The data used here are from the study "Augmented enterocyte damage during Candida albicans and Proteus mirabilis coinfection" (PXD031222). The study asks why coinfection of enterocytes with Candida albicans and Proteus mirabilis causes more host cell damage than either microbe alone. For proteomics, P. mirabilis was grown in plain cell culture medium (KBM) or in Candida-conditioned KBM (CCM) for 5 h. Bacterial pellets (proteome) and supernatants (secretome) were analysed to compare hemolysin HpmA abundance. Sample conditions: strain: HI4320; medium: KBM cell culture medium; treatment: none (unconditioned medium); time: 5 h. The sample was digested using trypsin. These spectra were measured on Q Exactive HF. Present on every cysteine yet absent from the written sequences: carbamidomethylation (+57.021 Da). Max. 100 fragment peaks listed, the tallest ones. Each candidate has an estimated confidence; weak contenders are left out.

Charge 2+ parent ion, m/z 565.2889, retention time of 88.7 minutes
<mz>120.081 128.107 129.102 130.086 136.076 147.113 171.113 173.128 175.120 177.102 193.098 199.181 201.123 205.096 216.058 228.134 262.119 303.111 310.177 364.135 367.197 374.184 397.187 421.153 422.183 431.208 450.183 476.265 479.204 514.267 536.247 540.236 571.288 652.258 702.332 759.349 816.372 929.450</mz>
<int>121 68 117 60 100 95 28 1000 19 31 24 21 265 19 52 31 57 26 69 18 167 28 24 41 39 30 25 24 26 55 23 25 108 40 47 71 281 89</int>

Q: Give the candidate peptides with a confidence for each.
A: SLIGGMGFGYK (almost certain)

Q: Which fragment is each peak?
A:
immonium F	120.081
y1-H2O	129.102
y1-NH3	130.086
immonium Y	136.076
y1	147.113
int. IG	171.113
a2	173.128
int. GF-CO	177.102
b2	201.123
int. GF	205.096
int. IGG	228.134
int. GFG	262.119
int. GGMG	303.111
y2	310.177
y3	367.197
y4	514.267
y5	571.288
y6	702.332
y7	759.349
y8	816.372
y9	929.450

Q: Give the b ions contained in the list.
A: b2.

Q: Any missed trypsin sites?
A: None.